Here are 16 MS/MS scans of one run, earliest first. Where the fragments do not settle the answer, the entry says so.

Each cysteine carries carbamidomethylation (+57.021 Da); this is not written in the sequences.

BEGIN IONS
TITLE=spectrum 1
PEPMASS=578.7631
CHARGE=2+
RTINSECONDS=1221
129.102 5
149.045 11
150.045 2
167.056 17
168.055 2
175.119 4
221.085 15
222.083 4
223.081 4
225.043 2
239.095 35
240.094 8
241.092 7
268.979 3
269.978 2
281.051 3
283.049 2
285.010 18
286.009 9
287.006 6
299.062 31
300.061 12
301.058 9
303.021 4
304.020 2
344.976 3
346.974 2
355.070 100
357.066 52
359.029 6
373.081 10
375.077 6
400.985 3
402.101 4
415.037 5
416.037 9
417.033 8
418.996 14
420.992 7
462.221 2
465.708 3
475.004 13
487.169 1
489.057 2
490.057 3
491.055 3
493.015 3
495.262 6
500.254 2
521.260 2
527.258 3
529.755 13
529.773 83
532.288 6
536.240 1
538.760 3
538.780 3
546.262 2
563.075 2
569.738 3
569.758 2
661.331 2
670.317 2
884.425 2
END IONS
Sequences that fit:
  S(+79.97)ATREPPYR (0.98)
Modified residues: phosphorylation on S1
Monoisotopic mass: 1155.5074 Da
Error: +3.7 ppm
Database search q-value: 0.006
Peaks accounted for:
y1: 175.119
y8 2+: 495.262
b5-H3PO4: 527.258
precursor-H3PO4 2+: 529.773
y4: 532.288
precursor-H2O 2+: 569.758
y5: 661.331
b8-H3PO4: 884.425

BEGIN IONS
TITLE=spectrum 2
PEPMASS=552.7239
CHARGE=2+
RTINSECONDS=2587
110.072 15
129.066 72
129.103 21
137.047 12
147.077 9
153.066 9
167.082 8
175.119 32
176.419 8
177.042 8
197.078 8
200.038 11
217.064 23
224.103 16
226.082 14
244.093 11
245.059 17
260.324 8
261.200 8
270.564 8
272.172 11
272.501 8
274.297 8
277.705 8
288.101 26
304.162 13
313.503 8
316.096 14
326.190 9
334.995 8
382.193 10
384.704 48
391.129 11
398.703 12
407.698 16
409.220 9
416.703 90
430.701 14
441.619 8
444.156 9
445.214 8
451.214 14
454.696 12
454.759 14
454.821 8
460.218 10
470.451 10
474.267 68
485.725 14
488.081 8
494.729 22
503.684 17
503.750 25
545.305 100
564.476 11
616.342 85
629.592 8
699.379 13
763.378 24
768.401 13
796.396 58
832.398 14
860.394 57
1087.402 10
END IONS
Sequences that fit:
  SSS(+79.97)M(+15.99)AAGLER (0.95)
Modified residues: phosphorylation on S3 and oxidation on M4
Monoisotopic mass: 1103.4318 Da
Error: +1.3 ppm
Organism: Mus musculus
Peaks accounted for:
a2: 147.077
y1: 175.119
b3-H3PO4: 244.093
y2: 304.162
y7 2+: 382.193
b4-H3PO4: 391.129
y8-H3PO4 2+: 416.703
y9-H3PO4 2+: 460.218
y4: 474.267
y5: 545.305
y6: 616.342
y7-CH4SO: 699.379
y7: 763.378
y8-H3PO4: 832.398

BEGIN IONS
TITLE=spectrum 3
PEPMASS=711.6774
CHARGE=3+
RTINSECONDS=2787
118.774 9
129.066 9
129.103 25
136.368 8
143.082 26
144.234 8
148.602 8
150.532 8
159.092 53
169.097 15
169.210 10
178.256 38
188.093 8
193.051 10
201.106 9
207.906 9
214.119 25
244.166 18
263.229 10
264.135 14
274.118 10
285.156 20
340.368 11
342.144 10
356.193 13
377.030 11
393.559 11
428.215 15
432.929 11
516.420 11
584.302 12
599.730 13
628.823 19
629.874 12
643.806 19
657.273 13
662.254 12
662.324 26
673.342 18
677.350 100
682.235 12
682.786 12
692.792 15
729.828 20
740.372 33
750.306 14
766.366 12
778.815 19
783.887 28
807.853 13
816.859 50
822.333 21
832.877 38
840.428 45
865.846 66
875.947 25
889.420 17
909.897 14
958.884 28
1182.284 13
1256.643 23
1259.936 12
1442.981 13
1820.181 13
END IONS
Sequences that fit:
  AAAAALSGS(+79.97)PPQTEKPTHYR (0.90)
Modified residues: phosphorylation on S9
Monoisotopic mass: 2132.0052 Da
Error: +2.4 ppm
Organism: Mus musculus
Peaks accounted for:
b2: 143.082
b3: 214.119
b4: 285.156
b5: 356.193
PQTEK internal: 584.302
y10 2+: 628.823
y5: 673.342
y11 2+: 677.350
y13-H3PO4 2+: 740.372
y14-H3PO4 2+: 783.887
y14 2+: 832.877
y15-H3PO4 2+: 840.428
y16-H3PO4 2+: 875.947
y15 2+: 889.420
y10: 1256.643

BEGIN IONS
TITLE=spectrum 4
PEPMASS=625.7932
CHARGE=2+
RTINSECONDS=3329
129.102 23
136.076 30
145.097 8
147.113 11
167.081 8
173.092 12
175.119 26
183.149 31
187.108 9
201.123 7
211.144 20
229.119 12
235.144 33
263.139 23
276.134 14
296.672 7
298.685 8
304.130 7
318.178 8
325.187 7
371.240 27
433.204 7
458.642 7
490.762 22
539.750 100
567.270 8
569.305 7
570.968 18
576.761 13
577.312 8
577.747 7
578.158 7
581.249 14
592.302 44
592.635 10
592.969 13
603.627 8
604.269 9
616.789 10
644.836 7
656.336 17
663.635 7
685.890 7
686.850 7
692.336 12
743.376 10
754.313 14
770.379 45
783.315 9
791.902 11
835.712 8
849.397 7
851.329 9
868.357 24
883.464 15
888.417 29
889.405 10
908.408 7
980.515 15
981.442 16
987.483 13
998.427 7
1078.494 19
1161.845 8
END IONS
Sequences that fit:
  ATPLNSES(+79.97)PVR (0.98)
Modified residues: phosphorylation on S8
Monoisotopic mass: 1249.5704 Da
Error: +1.2 ppm
Organism: Mus musculus
Peaks accounted for:
a2: 145.097
b2: 173.092
y1: 175.119
PL-CO internal: 183.149
PL internal: 211.144
PLN internal: 325.187
y3: 371.240
y9-H3PO4 2+: 490.762
y9 2+: 539.750
y5-H3PO4: 569.305
precursor-H2O 2+: 616.789
y6-H3PO4: 656.336
y6: 754.313
y7-H3PO4: 770.379
y7-NH3: 851.329
y7: 868.357
y8-H3PO4: 883.464
y9-H3PO4: 980.515
y8: 981.442
y9: 1078.494

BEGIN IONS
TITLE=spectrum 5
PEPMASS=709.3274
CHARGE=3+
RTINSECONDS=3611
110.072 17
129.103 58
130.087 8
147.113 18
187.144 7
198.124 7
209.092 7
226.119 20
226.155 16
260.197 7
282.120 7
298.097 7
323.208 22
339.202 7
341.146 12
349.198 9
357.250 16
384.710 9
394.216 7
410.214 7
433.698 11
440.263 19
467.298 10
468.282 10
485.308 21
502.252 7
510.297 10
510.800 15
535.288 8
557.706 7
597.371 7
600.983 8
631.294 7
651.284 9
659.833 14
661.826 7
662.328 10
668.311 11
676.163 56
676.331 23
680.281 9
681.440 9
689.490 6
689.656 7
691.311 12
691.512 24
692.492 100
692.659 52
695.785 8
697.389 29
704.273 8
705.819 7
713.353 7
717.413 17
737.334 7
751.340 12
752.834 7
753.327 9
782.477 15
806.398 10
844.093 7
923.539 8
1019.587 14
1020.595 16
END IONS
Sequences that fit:
  KRDSESES(+79.97)DETPTVPQLK (0.25)
  KRDS(+79.97)ESESDETPTVPQLK (0.25)
  KRDSES(+79.97)ESDETPTVPQLK (0.20)
  KRDSESESDET(+79.97)PTVPQLK (0.15)
Organism: Mus musculus
Peaks accounted for under the best match:
y1-H2O: 129.103
y1-NH3: 130.087
y1: 147.113
y2: 260.197
y4-H2O: 467.298
y4-NH3: 468.282
y4: 485.308
b9 2+: 557.706
y7: 782.477

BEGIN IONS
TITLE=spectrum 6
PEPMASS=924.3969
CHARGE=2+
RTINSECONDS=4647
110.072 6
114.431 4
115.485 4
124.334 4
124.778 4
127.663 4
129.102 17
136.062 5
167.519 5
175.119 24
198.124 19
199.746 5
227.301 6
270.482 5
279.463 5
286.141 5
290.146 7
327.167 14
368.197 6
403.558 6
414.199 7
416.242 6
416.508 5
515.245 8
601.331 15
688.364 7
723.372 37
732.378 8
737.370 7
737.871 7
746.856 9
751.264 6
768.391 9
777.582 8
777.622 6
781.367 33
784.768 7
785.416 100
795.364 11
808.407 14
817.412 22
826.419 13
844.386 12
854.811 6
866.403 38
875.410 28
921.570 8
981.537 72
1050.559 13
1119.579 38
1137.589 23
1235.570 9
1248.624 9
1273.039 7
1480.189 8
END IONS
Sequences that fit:
  TSS(+79.97)KESS(+79.97)PVPSPTLDR (0.85)
  T(+79.97)SSKESS(+79.97)PVPSPTLDR (0.05)
Modified residues: phosphorylation on S3 and phosphorylation on S7
Monoisotopic mass: 1846.7751 Da
Error: +2.2 ppm
Organism: Mus musculus
Peaks accounted for under the best match:
y1: 175.119
SPT internal: 286.141
y2: 290.146
b5-H3PO4: 515.245
y5: 601.331
y6: 688.364
y13 2+: 746.856
y7-NH3: 768.391
y14-H3PO4 2+: 781.367
y7: 785.416
precursor-H3PO4 2+: 875.410
y9: 981.537
y10-H3PO4: 1050.559
y11-H3PO4: 1137.589
y11: 1235.570

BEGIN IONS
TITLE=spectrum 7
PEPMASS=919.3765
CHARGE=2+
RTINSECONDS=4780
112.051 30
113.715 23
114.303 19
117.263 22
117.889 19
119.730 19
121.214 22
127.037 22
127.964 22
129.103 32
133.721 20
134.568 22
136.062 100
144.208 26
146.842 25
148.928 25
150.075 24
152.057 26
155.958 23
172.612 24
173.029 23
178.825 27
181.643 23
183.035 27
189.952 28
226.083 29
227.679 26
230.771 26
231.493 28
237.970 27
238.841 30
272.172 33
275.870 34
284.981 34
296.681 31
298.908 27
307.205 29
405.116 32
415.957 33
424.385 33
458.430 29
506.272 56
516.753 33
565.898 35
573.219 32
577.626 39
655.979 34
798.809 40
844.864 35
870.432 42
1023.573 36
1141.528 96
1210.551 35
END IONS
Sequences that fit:
  ASENQS(+79.97)PSSSNYFSPR (0.90)
Modified residues: phosphorylation on S6
Monoisotopic mass: 1836.7316 Da
Error: +3.7 ppm
Organism: Mus musculus
Peaks accounted for:
y2: 272.172
y4: 506.272
y10: 1141.528
y11-H3PO4: 1210.551

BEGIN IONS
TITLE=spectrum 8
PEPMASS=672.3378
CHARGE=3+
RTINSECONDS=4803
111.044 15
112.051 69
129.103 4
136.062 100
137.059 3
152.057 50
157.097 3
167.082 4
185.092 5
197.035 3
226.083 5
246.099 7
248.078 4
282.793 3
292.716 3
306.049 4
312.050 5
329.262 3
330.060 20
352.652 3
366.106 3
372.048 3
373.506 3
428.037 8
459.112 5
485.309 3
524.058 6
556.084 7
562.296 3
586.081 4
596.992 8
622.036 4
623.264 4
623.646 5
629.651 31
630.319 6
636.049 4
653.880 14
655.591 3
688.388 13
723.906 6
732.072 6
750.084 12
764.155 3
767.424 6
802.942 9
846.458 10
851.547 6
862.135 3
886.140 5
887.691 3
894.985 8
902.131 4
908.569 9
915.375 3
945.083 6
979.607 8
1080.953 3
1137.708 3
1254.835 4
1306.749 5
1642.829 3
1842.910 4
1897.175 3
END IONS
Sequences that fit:
  GAPSASAS(+79.97)PTEAGPLRPQIK (0.99)
Modified residues: phosphorylation on S8
Monoisotopic mass: 2013.9885 Da
Error: +1.5 ppm
Organism: Mus musculus
Peaks accounted for:
y1-H2O: 129.103
y4: 485.309
y18 3+: 629.651
y12 2+: 653.880
y13-H3PO4 2+: 688.388
y14-H3PO4 2+: 723.906
y15-H3PO4 2+: 767.424
y16-H3PO4 2+: 802.942
y17-H3PO4 2+: 846.458
y7: 851.547
y18-H3PO4 2+: 894.985
y8: 908.569
y9: 979.607
y12: 1306.749

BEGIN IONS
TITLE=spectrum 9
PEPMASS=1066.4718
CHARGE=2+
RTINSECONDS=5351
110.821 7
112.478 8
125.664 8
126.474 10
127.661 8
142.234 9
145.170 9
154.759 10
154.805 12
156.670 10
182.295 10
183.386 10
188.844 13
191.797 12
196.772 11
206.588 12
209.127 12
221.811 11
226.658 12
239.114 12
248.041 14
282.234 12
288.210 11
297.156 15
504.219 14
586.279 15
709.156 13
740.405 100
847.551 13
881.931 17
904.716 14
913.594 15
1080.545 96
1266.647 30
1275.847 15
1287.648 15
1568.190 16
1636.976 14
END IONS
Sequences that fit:
  DEASS(+79.97)PAQSVPQDPAQTAPR (0.45)
  DEAS(+79.97)SPAQSVPQDPAQTAPR (0.15)
  other (0.40)
Peaks accounted for under the best match:
PAQ internal: 297.156
y7: 740.405
y10: 1080.545
y12: 1266.647

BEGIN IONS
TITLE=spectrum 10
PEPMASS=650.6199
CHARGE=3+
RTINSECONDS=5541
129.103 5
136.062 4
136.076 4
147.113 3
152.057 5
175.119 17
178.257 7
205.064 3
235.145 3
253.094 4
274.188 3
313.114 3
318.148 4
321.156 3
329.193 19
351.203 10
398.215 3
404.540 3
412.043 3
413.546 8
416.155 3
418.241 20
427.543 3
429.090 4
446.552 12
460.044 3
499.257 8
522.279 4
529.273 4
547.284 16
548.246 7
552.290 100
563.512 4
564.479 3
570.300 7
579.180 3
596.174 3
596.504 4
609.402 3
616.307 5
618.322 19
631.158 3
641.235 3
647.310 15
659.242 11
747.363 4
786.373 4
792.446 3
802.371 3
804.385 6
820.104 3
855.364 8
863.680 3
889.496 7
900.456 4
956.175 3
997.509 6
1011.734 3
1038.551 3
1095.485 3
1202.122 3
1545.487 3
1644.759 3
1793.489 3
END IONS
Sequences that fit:
  DHYQDPVPGIT(+79.97)PSSSNR (0.90)
Modified residues: phosphorylation on T11
Monoisotopic mass: 1948.8316 Da
Error: +3.2 ppm
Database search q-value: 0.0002
Peaks accounted for:
Imm-Y: 136.076
y1: 175.119
b2: 253.094
PVPG internal: 351.203
b3: 416.155
y10-H3PO4 2+: 499.257
y10 2+: 548.246
b5-H2O: 641.235
y6: 647.310
b5: 659.242
b7: 855.364
y9-H3PO4: 900.456
y10-H3PO4: 997.509
y10: 1095.485

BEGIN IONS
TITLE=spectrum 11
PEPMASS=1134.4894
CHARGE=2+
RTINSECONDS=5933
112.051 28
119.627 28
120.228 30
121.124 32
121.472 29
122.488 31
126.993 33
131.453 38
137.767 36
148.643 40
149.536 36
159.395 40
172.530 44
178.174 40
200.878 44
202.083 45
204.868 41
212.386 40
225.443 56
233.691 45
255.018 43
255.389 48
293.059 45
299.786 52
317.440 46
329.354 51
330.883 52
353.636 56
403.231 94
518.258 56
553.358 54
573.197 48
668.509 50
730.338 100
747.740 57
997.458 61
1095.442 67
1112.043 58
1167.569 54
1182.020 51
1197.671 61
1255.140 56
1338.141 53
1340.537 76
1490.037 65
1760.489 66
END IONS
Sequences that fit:
  SLSNSNPDISGTPTS(+79.97)PDDEVR (0.85)
  SLSNSNPDISGTPT(+79.97)SPDDEVR (0.05)
Modified residues: phosphorylation on S15
Monoisotopic mass: 2266.9591 Da
Error: +2.3 ppm
Organism: Mus musculus
Peaks accounted for under the best match:
y3: 403.231
y4: 518.258
y6: 730.338
b10-H2O: 997.458
y9: 1095.442
y12: 1340.537

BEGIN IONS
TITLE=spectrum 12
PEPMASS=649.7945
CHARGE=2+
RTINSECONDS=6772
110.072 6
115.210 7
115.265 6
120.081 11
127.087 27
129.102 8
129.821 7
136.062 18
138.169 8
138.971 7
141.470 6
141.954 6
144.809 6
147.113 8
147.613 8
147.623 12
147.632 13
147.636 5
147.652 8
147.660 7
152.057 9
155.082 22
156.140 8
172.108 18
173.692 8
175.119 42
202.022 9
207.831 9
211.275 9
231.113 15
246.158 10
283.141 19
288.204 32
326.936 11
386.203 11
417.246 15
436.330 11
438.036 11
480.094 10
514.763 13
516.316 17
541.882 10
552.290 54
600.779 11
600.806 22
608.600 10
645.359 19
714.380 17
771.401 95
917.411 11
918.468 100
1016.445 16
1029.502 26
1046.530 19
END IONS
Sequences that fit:
  GPQFGS(+79.97)EVELR (0.99)
Modified residues: phosphorylation on S6
Monoisotopic mass: 1297.5704 Da
Error: +3.1 ppm
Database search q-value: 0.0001
Organism: Mus musculus
Peaks accounted for:
Imm-F: 120.081
a2: 127.087
b2: 155.082
y1: 175.119
b3: 283.141
y2: 288.204
y7-H3PO4 2+: 386.203
y3: 417.246
y4: 516.316
precursor-H3PO4 2+: 600.806
y5: 645.359
y6-H3PO4: 714.380
y7-H3PO4: 771.401
y8-H3PO4: 918.468
y8: 1016.445
y9-H3PO4: 1046.530

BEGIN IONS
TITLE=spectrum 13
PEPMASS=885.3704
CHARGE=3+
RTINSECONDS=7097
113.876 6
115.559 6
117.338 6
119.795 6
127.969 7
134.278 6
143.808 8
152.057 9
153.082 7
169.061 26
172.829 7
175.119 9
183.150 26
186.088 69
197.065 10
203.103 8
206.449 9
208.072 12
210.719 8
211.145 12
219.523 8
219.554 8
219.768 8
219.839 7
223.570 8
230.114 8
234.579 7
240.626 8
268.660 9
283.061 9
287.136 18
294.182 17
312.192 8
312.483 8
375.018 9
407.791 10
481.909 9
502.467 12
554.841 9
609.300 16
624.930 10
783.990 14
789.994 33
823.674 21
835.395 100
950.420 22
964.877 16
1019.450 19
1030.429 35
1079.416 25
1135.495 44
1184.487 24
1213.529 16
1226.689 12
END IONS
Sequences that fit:
  GQTPLTEGSEDLDGHS(+79.97)DPEESFAR (0.90)
Modified residues: phosphorylation on S16
Monoisotopic mass: 2653.0817 Da
Error: +2.9 ppm
Organism: Mus musculus
Peaks accounted for:
b2-NH3: 169.061
y1: 175.119
PL-CO internal: 183.150
b2: 186.088
PL internal: 211.145
QT internal: 230.114
b3: 287.136
TPL-H2O internal: 294.182
TPL internal: 312.192
y5: 609.300
y21 3+: 789.994
y22 3+: 823.674
y7: 835.395
y8: 950.420
y9-H3PO4: 1019.450
y19-H3PO4 2+: 1030.429
y19 2+: 1079.416
y21-H3PO4 2+: 1135.495
y21 2+: 1184.487
y11-H3PO4: 1213.529

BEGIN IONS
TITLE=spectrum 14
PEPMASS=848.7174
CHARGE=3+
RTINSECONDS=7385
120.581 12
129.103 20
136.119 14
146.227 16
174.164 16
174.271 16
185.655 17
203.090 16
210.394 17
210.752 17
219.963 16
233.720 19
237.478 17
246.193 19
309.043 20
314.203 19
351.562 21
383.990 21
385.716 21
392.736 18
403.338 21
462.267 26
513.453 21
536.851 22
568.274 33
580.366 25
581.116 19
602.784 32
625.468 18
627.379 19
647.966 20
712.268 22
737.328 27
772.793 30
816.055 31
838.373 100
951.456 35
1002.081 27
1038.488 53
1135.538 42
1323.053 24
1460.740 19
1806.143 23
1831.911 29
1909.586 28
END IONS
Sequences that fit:
  NKQEDLNSEALS(+79.97)PSITCDLSSR (0.80)
  NKQEDLNS(+79.97)EALSPSITCDLSSR (0.10)
Organism: Mus musculus
Peaks accounted for under the best match:
y4: 462.267
y10 2+: 568.274
y11-H3PO4 2+: 602.784
y6: 737.328
precursor-H3PO4 3+: 816.055
y7: 838.373
y8: 951.456
y9: 1038.488
y10: 1135.538

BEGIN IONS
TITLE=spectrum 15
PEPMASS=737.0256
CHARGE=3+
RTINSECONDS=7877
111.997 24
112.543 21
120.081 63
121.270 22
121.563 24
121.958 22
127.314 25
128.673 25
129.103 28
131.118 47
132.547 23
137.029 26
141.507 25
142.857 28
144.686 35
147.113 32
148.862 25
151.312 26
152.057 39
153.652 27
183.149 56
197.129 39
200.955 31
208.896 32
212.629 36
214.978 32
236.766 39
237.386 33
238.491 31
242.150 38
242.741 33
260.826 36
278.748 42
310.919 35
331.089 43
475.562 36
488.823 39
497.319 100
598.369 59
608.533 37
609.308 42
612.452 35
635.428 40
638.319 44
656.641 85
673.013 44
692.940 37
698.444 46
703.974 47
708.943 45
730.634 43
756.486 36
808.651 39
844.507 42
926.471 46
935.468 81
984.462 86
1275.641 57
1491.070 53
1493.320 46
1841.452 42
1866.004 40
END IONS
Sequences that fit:
  LQPLTS(+79.97)VDSDNDFVTPKPR (0.60)
  LQPLT(+79.97)SVDSDNDFVTPKPR (0.30)
Organism: Mus musculus
Peaks accounted for under the best match:
Imm-F: 120.081
b2: 242.150
y4: 497.319
y5: 598.369
y11 2+: 638.319
y17 3+: 656.641
y7: 844.507
y17-H3PO4 2+: 935.468
y17 2+: 984.462
y11: 1275.641

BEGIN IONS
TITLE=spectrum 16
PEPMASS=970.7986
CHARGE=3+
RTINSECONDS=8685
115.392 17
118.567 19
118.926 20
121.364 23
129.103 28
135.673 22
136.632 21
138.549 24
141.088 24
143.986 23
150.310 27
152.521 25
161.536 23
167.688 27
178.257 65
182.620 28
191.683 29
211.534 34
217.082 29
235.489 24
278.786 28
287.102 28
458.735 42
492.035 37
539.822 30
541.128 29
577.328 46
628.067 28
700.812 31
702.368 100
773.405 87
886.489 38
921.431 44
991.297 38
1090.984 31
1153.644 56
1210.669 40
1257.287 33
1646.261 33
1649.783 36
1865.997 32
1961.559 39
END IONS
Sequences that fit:
  SEEETS(+79.97)PLVTHQNPAGPVAIAPELESK (0.45)
  SEEET(+79.97)SPLVTHQNPAGPVAIAPELESK (0.10)
  other (0.45)
Peaks accounted for under the best match:
y1-H2O: 129.103
b2: 217.082
y11 2+: 577.328
y6: 702.368
y7: 773.405
y8: 886.489
y11: 1153.644
y12: 1210.669

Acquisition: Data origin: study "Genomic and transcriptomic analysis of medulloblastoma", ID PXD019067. Taxon: Mus musculus. The sample: material: cerebellar neural progenitor cells (primary culture); extract: phosphopeptides. The protein sample was treated with trypsin for digestion. MS/MS acquired on LTQ Orbitrap Elite.